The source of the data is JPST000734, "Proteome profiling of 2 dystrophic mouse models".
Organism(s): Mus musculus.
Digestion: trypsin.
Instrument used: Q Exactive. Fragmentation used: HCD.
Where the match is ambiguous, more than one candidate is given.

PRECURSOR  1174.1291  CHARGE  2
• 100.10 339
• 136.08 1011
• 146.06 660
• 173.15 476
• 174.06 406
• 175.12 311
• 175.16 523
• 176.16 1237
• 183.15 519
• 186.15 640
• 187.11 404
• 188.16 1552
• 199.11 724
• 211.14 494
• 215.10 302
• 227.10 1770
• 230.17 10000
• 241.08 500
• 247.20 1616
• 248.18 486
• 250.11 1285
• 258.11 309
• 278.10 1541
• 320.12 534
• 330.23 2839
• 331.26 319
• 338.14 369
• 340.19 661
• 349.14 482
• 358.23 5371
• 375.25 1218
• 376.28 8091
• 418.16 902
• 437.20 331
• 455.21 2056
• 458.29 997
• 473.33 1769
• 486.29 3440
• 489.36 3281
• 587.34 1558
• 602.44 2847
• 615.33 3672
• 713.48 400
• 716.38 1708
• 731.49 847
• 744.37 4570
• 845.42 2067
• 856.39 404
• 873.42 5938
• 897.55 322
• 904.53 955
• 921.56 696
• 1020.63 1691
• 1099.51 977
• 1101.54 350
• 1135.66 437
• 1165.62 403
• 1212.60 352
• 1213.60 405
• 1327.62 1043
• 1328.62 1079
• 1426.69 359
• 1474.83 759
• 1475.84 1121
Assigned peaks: 376.28 is y1+ | 489.36 is y2+ | 602.44 is y3+ | 731.49 is y4+ | 921.56 is y5+ | 1020.63 is y6+ | 1135.66 is y7+ | 1474.83 is y10+ | 358.23 is b1+ | 486.29 is b2+ | 615.33 is b3+ | 744.37 is b4+ | 873.42 is b5+ | 1099.51 is b7+ | 1212.60 is b8+ | 1327.62 is b9+ | 1426.69 is b10+ | 713.48 is y4-H2O+ | 904.53 is y5-NH3+ | 856.39 is b5-NH3+ | 330.23 is a1+ | 458.29 is a2+ | 587.34 is a3+ | 716.38 is a4+ | 845.42 is a5+ | 1165.62 is parent-NH3++ | 187.11 is internal DV-CO | 199.11 is internal EP-CO | 215.10 is internal DV | 227.10 is internal EP | 258.11 is internal QE | 320.12 is internal W(kyn)E | 340.19 is internal PEI | 455.21 is internal PEID | 230.17 is tag ion | 1213.60 is b8+ isotope | 1328.62 is b9+ isotope | 1475.84 is y10+ isotope
Candidate sequences:
- (tmt)-QQEEEPEIDVW(kyn)ELLK(tmt) (0.90)
Modifications: a TMT 6/10/11-plex tag on the N-terminus, oxidation to kynurenine on W11 and a TMT 6/10/11-plex tag on K15
Calculated monoisotopic mass: 2346.2361 Da
Precursor mass error: +3.2 ppm
Matched intensity: 79%
Bond coverage: 13 of 14
Protein: Myosin-binding protein C, slow-type (Mybpc1, A0A571BEN1)
Position in protein: 188-202